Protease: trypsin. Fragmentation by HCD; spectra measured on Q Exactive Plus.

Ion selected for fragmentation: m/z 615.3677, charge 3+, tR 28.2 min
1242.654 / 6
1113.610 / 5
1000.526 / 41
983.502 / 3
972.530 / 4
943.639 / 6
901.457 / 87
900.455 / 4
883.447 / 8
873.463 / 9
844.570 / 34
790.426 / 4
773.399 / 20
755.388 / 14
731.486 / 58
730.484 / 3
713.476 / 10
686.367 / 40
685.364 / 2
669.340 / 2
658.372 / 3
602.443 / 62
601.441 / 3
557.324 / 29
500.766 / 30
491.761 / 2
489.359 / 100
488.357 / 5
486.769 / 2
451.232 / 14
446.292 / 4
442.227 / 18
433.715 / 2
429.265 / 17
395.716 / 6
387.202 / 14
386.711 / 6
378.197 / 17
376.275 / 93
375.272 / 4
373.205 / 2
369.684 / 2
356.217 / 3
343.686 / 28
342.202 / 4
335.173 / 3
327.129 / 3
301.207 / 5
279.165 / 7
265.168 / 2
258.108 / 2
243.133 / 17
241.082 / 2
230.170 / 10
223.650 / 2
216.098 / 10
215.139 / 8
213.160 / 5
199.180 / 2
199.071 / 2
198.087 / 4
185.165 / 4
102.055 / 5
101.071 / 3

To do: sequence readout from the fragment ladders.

Taking the precursor at m/z 615.3677 with its charge of 3+, we get a neutral mass of 1843.081 Da.

The y series is read from the C-terminus and starts from water plus a proton (19.018):
y1 376.275: +357.257 = K(+229.16)
y2 489.359: +113.084 = L/I
y3 602.443: +113.084 = L/I
y4 731.486: +129.043 = E
y5 844.570: +113.084 = L/I
y6 943.639: +99.069 = V
What is left from the last y ion to MH+: 900.45 = an open gap

The b series goes from the N-terminus, and its starting value is a proton (1.007):
b1 301.207: +300.200 = A with the terminal +229.16
b2 429.265: +128.058 = Q
b3 557.324: +128.059 = Q
b4 686.367: +129.043 = E
b5 773.399: +87.032 = S
b6 901.457: +128.058 = Q
b7 1000.526: +99.069 = V
b8 1113.610: +113.084 = L/I
b9 1242.654: +129.044 = E
MH+ - H2O - last b ion: 583.42 = an open gap

The peptide matched here is [TMT6plex]-AQQESQVLELIK[TMT6plex]; its mass is calculated as 1843.082 Da. The mass differences alone cannot distinguish L from I.

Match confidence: 99%
What each peak is:
101.071,immonium Q
102.055,immonium E
185.165,internal VL-CO
198.087,internal SQ-H2O
213.160,internal VL
215.139,internal LE-CO
216.098,internal SQ
230.170,cleaved tag
243.133,internal LE
258.108,internal QE
301.207,b1
342.202,internal VLE
356.217,internal LEL
376.275,y1
429.265,b2
489.359,y2
557.324,b3
602.443,y3
658.372,a4
669.340,b4-NH3
686.367,b4
713.476,y4-H2O
731.486,y4
755.388,b5-H2O
773.399,b5
844.570,y5
873.463,a6
883.447,b6-H2O
901.457,b6
943.639,y6
972.530,a7
983.502,b7-NH3
1000.526,b7
1113.610,b8
1242.654,b9